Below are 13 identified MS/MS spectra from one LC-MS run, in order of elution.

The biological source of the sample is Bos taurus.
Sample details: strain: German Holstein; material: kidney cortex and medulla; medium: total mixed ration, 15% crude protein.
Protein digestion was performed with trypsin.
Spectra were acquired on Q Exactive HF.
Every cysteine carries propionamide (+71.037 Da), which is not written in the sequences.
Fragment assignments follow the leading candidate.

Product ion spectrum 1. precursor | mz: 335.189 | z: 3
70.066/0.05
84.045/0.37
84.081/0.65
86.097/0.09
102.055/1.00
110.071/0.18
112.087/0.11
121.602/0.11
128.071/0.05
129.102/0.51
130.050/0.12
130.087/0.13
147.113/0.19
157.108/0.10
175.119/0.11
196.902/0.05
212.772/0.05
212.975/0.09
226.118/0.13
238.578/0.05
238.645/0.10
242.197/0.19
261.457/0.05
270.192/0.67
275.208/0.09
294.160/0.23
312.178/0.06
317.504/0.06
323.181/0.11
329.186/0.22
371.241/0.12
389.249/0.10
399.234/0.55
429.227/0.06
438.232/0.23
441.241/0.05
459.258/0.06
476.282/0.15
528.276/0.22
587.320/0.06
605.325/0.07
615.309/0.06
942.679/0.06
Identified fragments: {"E immonium": 102.055, "b2+": 270.192, "K-NH3 immonium": 84.081, "b3+": 399.234, "y1-H2O+": 129.102, "E-H2O immonium": 84.045, "y5-H2O++": 294.160, "b4+": 528.276, "precursor-H2O+++": 329.186, "y1+": 147.113, "a2+": 242.197, "y4+": 476.282, "y1-NH3+": 130.087, "a3+": 371.241, "R-NH3 immonium": 112.087, "y3+": 389.249, "y4++": 238.645, "L/I immonium": 86.097, "y2+": 275.208, "y5+": 605.325, "y4-NH3+": 459.258, "b5+": 615.309, "y5-H2O+": 587.320, "b7++": 429.227}
What it could be: {"RLEESNKK": "99%"}

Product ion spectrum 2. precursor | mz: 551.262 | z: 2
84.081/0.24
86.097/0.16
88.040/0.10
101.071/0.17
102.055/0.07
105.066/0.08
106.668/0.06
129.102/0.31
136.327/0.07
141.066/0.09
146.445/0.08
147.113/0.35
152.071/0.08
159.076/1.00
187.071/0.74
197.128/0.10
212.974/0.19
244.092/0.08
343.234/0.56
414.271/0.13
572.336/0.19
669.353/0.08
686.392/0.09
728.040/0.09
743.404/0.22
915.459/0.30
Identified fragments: {"a2+": 159.076, "b2+": 187.071, "y3+": 343.234, "y1+": 147.113, "y1-H2O+": 129.102, "y10+": 915.459, "K-NH3 immonium": 84.081, "y8+": 743.404, "y6+": 572.336, "y4+": 414.271, "internal-PV": 197.128, "a1+": 88.040, "y7-NH3+": 669.353, "b3+": 244.092}
What it could be: {"DAGDGNSAAPVK": "99%"}

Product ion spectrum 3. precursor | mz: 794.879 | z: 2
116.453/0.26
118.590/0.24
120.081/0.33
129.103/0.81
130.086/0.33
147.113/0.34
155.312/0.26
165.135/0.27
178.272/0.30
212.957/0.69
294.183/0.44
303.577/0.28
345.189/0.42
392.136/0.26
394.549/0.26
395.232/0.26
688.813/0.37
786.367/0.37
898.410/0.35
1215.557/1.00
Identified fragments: {"y11+": 1215.557, "y1-H2O+": 129.103, "y2+": 294.183, "precursor-NH3++": 786.367, "y8+": 898.410, "y1+": 147.113, "F immonium": 120.081, "y1-NH3+": 130.086, "y3+": 395.232}
What it could be: {"KGSTPGYSATEDTFK": "90%"}

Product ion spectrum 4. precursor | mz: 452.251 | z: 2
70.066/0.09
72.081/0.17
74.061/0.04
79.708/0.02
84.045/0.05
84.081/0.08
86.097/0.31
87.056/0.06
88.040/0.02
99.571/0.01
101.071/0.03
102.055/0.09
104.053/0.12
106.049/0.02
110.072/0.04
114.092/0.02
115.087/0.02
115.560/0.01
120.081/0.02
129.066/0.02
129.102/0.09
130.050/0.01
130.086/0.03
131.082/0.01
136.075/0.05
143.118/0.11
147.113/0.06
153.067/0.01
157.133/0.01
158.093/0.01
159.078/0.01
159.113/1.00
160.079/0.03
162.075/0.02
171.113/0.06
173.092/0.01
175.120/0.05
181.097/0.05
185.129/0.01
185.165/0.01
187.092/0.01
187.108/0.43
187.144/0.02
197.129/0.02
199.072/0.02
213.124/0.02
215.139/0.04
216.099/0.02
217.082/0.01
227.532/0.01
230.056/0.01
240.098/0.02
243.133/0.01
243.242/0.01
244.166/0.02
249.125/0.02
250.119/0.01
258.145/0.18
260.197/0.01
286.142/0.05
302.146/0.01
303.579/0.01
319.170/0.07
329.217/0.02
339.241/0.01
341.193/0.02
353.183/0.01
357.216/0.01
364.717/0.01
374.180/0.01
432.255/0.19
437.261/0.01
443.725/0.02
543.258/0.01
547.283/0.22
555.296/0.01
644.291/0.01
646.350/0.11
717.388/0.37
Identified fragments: {"a2+": 159.113, "b2+": 187.108, "y7+": 717.388, "L/I immonium": 86.097, "y5+": 547.283, "y4+": 432.255, "b3+": 258.145, "V immonium": 72.081, "y6+": 646.350, "internal-VA-CO": 143.118, "y3+": 319.170, "internal-VA": 171.113, "y1+": 175.120, "a4+": 329.217, "D immonium": 88.040, "y3-NH3+": 302.146, "y1-NH3+": 158.093, "b4+": 357.216}
What it could be: {"SVAVDLGSR": "90%"}

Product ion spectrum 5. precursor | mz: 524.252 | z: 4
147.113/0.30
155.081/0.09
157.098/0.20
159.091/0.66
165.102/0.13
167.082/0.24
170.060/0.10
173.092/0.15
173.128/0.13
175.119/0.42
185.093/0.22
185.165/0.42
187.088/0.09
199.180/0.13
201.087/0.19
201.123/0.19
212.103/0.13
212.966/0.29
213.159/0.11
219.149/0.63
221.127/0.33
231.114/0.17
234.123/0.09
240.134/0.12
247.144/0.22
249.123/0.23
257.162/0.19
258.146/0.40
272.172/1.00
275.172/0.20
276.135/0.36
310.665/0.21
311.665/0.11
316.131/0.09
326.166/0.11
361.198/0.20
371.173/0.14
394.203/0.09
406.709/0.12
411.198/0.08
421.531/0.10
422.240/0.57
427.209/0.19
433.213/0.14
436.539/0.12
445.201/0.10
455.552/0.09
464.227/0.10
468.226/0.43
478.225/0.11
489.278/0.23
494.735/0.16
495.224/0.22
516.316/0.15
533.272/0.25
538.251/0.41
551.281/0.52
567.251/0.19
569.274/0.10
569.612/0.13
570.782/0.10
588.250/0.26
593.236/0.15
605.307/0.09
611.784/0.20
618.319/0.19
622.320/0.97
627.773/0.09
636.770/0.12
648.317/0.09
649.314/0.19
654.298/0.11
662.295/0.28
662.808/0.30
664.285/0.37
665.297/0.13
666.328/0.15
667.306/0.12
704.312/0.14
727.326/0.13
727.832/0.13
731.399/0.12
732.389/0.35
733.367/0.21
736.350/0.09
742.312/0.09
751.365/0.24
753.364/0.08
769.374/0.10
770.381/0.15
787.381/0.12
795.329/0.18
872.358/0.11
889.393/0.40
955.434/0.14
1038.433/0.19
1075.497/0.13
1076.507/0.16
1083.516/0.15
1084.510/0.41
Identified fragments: {"y5+": 622.320, "W immonium": 159.091, "y3+": 422.240, "y4+": 551.281, "b4-H2O+": 468.226, "y2-NH3+": 258.146, "y1+": 147.113, "y4-H2O+": 533.272, "y6+": 751.365, "y2+": 275.172, "y14++++": 427.209, "y2-H2O+": 257.162, "b6-H2O+": 666.328, "b3-H2O+": 371.173, "y14+++ M+1": 569.612, "b12-H2O++": 727.832, "b6-NH3+": 667.306, "y5++": 311.665, "y14+++": 569.274, "b7-H2O+": 753.364}
What it could be: {"EMKPPTSKEEWEAEFQK": "90%"}

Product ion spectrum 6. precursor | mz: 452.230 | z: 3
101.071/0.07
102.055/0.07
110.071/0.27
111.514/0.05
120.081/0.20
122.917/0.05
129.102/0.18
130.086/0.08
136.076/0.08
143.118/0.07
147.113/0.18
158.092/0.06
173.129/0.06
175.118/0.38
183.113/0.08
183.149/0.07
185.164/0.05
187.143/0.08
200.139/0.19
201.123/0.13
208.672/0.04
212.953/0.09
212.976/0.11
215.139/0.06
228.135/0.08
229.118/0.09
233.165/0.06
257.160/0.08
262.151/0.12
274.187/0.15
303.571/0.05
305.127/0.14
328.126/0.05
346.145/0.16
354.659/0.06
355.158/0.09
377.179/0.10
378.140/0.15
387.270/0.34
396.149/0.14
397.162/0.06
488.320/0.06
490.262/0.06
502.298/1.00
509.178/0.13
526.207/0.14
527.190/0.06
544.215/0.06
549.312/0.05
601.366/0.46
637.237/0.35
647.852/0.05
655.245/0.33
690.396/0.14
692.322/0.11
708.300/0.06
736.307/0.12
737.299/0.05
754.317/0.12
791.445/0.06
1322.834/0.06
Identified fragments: {"y4+": 502.298, "y5+": 601.366, "y1+": 175.118, "b5-H2O+": 637.237, "y3+": 387.270, "b5+": 655.245, "H immonium": 110.071, "internal-QV-CO": 200.139, "b3-H2O+": 378.140, "y2+": 274.187, "b3+": 396.149, "internal-EHMQ": 526.207, "internal-DL-CO": 201.123, "b4-H2O+": 509.178, "b6+": 754.317, "b6-H2O+": 736.307, "internal-DL": 229.118, "y2-NH3+": 257.160, "internal-QV": 228.135, "a1+": 102.055, "Q immonium": 101.071, "b4+": 527.190, "internal-HMQ": 397.162, "y1-NH3+": 158.092, "b5++": 328.126}
What it could be: {"EEHMQVVDLVR": "99%"}

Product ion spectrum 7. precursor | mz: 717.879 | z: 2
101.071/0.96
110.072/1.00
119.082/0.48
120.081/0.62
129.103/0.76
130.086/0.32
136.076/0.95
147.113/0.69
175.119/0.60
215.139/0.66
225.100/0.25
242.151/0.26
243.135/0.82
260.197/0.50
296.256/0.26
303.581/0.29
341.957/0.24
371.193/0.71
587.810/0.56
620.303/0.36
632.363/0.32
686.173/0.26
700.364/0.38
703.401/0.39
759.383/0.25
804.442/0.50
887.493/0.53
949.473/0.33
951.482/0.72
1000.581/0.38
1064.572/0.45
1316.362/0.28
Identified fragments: {"Q immonium": 101.071, "b2+": 243.135, "y1-H2O+": 129.103, "y9+": 951.482, "b3+": 371.193, "y1+": 147.113, "a2+": 215.139, "y11-H2O++": 587.810, "y8+": 804.442, "y2+": 260.197, "y10+": 1064.572, "y7+": 703.401, "y1-NH3+": 130.086, "y6+": 632.363, "internal-QI": 242.151}
What it could be: {"LEQIM(ox)TASLGDLK": "99%"}

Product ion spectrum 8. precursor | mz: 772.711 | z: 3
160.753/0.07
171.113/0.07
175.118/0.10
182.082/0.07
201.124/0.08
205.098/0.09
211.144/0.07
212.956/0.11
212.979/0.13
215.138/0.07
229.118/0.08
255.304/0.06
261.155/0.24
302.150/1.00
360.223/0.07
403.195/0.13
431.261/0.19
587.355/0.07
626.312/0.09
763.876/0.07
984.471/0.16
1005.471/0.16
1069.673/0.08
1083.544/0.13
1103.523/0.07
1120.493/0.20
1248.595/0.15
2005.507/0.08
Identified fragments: {"y2+": 261.155, "y10+": 1120.493, "y4+": 431.261, "b9+": 984.471, "y9+": 1005.471, "b10+": 1083.544, "internal-PSLNVD": 626.312, "y3+": 360.223, "y6+": 587.355, "b2+": 211.144}
What it could be: {"IPSLNVDCAVLDCEDGVAVNK": "90%"}

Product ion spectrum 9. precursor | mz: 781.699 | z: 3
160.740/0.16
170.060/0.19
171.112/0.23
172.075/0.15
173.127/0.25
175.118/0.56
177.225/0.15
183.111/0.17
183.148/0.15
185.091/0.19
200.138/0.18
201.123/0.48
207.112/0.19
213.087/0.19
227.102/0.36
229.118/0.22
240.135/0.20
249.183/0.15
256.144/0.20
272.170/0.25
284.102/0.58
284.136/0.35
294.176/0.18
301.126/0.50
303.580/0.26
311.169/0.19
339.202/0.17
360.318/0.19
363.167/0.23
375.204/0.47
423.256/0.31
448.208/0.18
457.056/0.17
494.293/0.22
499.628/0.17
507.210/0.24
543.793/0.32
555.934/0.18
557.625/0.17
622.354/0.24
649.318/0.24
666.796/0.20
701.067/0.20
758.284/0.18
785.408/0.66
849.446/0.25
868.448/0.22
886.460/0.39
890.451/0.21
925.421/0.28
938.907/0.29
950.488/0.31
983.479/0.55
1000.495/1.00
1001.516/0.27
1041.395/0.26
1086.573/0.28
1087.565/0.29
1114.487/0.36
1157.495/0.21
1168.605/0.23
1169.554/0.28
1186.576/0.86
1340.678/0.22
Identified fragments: {"y8+": 1000.495, "y9+": 1186.576, "y6+": 785.408, "b2-NH3+": 284.102, "y8-NH3+": 983.479, "b2+": 301.126, "y7+": 886.460, "y3+": 423.256, "y9-NH3+": 1169.554, "b10-NH3+": 1041.395, "y5+": 622.354, "y7-H2O+": 868.448, "y4+": 494.293, "b11+": 1157.495}
What it could be: {"WNSSGEGGPWVWNTYQAYLK": "90%"}

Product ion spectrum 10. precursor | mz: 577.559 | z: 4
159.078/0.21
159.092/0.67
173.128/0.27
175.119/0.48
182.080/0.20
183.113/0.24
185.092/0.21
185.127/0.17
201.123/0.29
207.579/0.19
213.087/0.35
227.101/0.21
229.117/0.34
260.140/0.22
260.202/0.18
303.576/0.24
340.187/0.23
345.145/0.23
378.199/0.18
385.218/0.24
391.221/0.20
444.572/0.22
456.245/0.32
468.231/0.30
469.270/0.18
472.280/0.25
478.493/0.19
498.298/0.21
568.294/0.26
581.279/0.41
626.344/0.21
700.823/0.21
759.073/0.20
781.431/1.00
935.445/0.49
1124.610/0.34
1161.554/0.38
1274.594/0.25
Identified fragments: {"y6+": 781.431, "W immonium": 159.092, "b2+": 229.117, "y9+": 1124.610, "b4+": 456.245, "a2+": 201.123, "y3+": 385.218, "internal-ELP": 340.187, "b6+": 626.344, "y4+": 498.298, "y6++": 391.221}
What it could be: {"LDLNLGAQATWTELPWLHTK": "90%"}

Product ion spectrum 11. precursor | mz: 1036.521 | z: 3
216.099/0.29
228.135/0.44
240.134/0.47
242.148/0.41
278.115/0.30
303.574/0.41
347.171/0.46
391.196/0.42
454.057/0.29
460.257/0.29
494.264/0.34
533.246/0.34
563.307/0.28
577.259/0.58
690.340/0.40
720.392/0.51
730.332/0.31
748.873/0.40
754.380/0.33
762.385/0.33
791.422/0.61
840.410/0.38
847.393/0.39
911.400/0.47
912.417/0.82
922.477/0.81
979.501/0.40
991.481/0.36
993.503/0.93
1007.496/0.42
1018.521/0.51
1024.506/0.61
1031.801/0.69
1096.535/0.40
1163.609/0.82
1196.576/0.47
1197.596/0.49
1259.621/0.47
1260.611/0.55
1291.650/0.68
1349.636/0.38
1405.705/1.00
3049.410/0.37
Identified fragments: {"y14+": 1405.705, "y9+": 993.503, "y11+": 1163.609, "y8+": 922.477, "y13+": 1291.650, "y7+": 791.422, "b5+": 577.259, "y6+": 720.392, "b12+": 1259.621, "internal-LNY": 391.196, "internal-AGL": 242.148, "b6+": 690.340, "b7-NH3+": 730.332}
What it could be: {"ADLNYIGLDGNIGCLVNGAGLAMATMDIIK": "90%"}

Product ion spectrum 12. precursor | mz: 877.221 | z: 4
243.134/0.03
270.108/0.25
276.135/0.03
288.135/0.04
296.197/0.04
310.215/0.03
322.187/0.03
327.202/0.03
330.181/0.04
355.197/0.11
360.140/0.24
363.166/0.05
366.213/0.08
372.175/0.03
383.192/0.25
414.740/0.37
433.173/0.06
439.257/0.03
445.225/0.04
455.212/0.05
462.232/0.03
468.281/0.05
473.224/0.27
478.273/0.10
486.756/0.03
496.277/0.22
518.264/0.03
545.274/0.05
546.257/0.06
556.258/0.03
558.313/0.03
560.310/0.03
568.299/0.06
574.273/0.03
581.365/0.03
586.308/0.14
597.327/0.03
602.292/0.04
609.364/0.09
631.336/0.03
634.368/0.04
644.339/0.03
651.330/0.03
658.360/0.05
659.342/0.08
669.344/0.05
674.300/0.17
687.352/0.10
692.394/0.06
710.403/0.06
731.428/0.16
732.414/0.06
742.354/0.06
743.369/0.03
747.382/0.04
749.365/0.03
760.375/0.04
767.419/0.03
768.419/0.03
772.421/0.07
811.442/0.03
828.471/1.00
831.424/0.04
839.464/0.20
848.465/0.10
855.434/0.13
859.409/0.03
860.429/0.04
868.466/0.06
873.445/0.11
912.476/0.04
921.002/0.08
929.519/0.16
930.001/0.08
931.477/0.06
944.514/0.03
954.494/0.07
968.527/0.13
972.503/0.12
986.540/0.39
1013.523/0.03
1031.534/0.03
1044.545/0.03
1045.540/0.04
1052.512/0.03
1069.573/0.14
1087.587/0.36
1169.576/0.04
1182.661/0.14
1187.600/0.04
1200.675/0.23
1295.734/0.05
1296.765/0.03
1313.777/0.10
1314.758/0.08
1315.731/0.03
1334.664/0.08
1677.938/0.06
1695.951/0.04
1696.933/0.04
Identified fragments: {"y8+": 828.471, "y10+": 986.540, "y8++": 414.740, "y11+": 1087.587, "b4+": 473.224, "internal-PGDI": 383.192, "internal-PGD": 270.108, "b3+": 360.140, "y12+": 1200.675, "internal-PGDII": 496.277, "y17-H2O++": 839.464, "y9+": 929.519, "y7+": 731.428, "b5+": 586.308, "y12-H2O+": 1182.661, "y11-H2O+": 1069.573, "b7-H2O+": 855.434, "y10-H2O+": 968.527, "b8+": 972.503, "b7+": 873.445, "b6+": 687.352, "y4+": 478.273, "y17++": 848.465, "internal-PGDIIL": 609.364, "y18-H2O++": 921.002, "b11+": 1334.664, "y7++": 366.213, "y18++": 930.001, "b8-H2O+": 954.494, "b5-H2O+": 568.299, "y17-H2O+": 1677.938, "internal-YPGD": 433.173, "internal-SQF": 363.166, "b6-H2O+": 669.344, "y13-H2O+": 1295.734, "b4-H2O+": 455.212, "internal-TW": 288.135, "b10+": 1187.600, "y17+": 1695.951, "y6+": 634.368, "a4+": 445.225, "b10-H2O+": 1169.576, "a5+": 558.313, "internal-EL": 243.134, "y8-NH3+": 811.442, "a8+": 944.514, "internal-VSQF": 462.232, "internal-EEL": 372.175, "y2+": 322.187, "internal-QF": 276.135}
What it could be: {"TEELITWVSQFVTLYPGDIILTGTPPGVGVFR": "99%"}

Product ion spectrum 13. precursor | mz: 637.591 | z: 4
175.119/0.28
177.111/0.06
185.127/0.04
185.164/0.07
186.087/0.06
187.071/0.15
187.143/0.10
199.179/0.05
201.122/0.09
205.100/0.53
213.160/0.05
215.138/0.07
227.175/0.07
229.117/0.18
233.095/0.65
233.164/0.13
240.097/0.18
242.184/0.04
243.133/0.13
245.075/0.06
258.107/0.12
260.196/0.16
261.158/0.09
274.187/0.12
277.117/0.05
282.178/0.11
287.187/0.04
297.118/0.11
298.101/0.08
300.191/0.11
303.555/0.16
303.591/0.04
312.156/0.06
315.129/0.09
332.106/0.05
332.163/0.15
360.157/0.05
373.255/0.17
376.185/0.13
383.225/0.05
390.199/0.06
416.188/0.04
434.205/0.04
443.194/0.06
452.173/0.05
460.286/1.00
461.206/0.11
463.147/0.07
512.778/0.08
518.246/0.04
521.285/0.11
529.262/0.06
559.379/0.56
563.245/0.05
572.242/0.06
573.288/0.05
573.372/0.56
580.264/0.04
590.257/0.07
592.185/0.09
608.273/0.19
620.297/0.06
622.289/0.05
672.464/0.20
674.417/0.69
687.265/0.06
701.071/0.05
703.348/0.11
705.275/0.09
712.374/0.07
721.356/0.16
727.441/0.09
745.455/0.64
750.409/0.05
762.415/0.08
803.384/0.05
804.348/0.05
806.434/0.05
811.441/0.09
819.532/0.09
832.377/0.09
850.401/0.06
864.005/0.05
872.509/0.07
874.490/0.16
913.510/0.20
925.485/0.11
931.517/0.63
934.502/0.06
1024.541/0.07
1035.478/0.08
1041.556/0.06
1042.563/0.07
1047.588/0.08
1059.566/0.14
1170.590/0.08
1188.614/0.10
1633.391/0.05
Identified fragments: {"b2+": 233.095, "y5+": 559.379, "a2+": 205.100, "y6+": 672.464, "y2+": 260.196, "internal-LVS": 300.191, "internal-LVS-H2O": 282.178, "y3++": 187.143, "b5+": 592.185, "b6+": 705.275, "y7+": 819.532, "y15++": 872.509, "b4+": 463.147, "b6-H2O+": 687.265, "b7+": 804.348, "internal-TDD": 332.106, "y2-H2O+": 242.184}
What it could be: {"MTDDELVYNIHLAVNFLVSLLK": "90%"}
Probable second peptide in the scan: TMVEFLEQGEATLSVVR, 3+, precursor 636.99. Ions: y1+ 175.119, y2+ 274.187, b3+ 332.163, y3+ 373.255, y4+ 460.286, b4+ 461.206, y5+ 573.372, b5+ 608.273, y6+ 674.417, b6+ 721.356, y7+ 745.455, b7+ 850.401, y9+ 931.517, b9+ 1035.478, y11+ 1188.614